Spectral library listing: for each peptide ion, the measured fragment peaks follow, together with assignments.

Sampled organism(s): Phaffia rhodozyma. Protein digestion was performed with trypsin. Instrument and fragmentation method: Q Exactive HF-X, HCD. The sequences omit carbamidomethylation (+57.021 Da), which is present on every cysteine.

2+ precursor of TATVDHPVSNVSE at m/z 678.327
• 110.072;85 "immonium H"
• 119.501;72
• 120.081;78
• 129.102;97
• 145.097;294 "a_2"
• 147.113;82
• 148.060;395 "y_1"
• 159.076;71
• 160.198;70
• 171.076;76
• 173.092;270 "b_2"
• 175.119;180
• 178.422;74
• 181.097;72
• 187.071;110
• 189.087;94
• 200.032;71
• 200.071;74
• 201.123;76 "internal TV"
• 202.082;80 "internal SN"
• 216.870;145
• 217.082;220 "y_2-H2O"
• 235.092;999 "y_2"
• 253.093;114 "internal DH"
• 256.129;85 "b_3-H2O"
• 256.977;72
• 274.139;98 "b_3"
• 294.569;76
• 294.919;82
• 294.988;79
• 341.599;70
• 342.036;89
• 342.124;77
• 474.182;85
• 477.540;70
• 502.742;117 "b_10-H2O²⁺"
• 563.777;84
• 625.292;181 "b_6"
• 660.352;128
• 712.862;77
• 713.122;93
• 713.916;71
• 714.441;89
• 714.706;91
• 714.977;76
• 797.423;116
• 821.413;133 "b_8"
• 831.420;76
• 832.400;73
• 850.403;91 "y_8-H2O"
• 904.629;74
• 908.446;105 "b_9"
• 1004.479;153 "b_10-H2O"
• 1022.488;493 "b_10"
• 1093.561;73 "a_11"
• 1121.559;282 "b_11"
• 1177.920;95
• 1178.473;86
• 1179.017;98
• 1180.702;79
• 1181.265;130
• 1181.831;82
• 1182.408;78
• 1183.554;74 "y_11"
How sure: almost certain, 99%

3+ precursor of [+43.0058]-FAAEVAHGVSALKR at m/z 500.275
• 110.072;90 "immonium H"
• 120.081;999 "immonium F"
• 129.102;36
• 130.086;31
• 136.076;26
• 143.081;28 "internal AA"
• 143.118;41 "internal VA-CO"
• 147.113;48
• 163.086;354 "a_1"
• 171.113;91 "internal VA"
• 175.119;166 "y_1"
• 191.081;248 "b_1"
• 191.118;147
• 199.181;26
• 201.087;49 "internal AE"
• 203.118;67
• 209.103;32 "internal AH"
• 219.113;110
• 228.097;34
• 249.160;33
• 251.121;110
• 262.118;117 "b_2"
• 272.124;70 "internal AAE"
• 273.159;37
• 277.155;38
• 279.115;40
• 300.155;39 "internal AEV"
• 318.181;155
• 371.193;30 "internal AAEV"
• 373.223;29
• 393.224;54
• 434.261;219 "y_8²⁺"
• 452.261;56
• 464.261;124
• 469.780;126 "y_9²⁺"
• 478.786;24
• 496.261;40
• 508.251;31
• 519.314;127 "y_10²⁺"
• 524.245;43
• 528.296;42
• 551.293;614
• 562.319;103
• 574.366;88 "y_5"
• 574.831;64 "y_11-H2O²⁺"
• 579.288;24
• 583.836;138 "y_11²⁺"
• 609.341;37
• 619.354;442 "y_12²⁺"
• 637.328;30
• 641.379;53
• 654.872;397 "y_13²⁺"
• 673.435;33 "y_6"
• 675.402;85
• 682.333;412
• 706.351;44
• 722.431;32
• 724.361;25
• 730.456;251 "y_7"
• 754.464;46
• 829.402;143
• 867.515;119 "y_8"
• 886.423;360
• 938.553;92 "y_9"
How sure: highly likely, 85%

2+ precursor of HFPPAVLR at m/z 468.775
• 110.072;122 "immonium H"
• 120.081;125 "immonium F"
• 127.039;41
• 127.087;13
• 129.066;148
• 129.102;52
• 130.050;19
• 130.065;32
• 132.081;119
• 136.076;24
• 138.066;21
• 143.081;19
• 147.076;29
• 147.113;21
• 155.081;14
• 159.076;16
• 159.092;36
• 169.050;16
• 169.134;12
• 173.128;24
• 175.119;33 "y_1"
• 182.081;12
• 184.073;12
• 187.087;268
• 191.118;25
• 201.087;11
• 201.123;18
• 212.118;28
• 216.113;12
• 218.113;24
• 219.113;13
• 221.128;12
• 233.165;22
• 240.113;16
• 243.113;37
• 244.108;17
• 257.140;226 "a_2"
• 260.139;999
• 266.150;13 "internal PPA"
• 270.123;36
• 285.134;202 "b_2"
• 288.120;19
• 288.134;582
• 326.710;33 "y_6²⁺"
• 334.707;48
• 342.866;11
• 351.134;75
• 365.219;12 "internal PPAV"
• 368.160;51
• 379.234;12
• 411.745;27
• 450.235;21
• 478.303;11 "internal PPAVL"
• 555.361;38 "y_5"
• 571.355;14
• 596.339;19
• 604.292;21
• 635.385;27 "y_6-NH3"
• 641.344;18
• 652.414;376 "y_6"
• 717.377;16
• 725.429;25
• 737.363;18
• 799.483;41 "y_7"
How sure: highly likely, 95%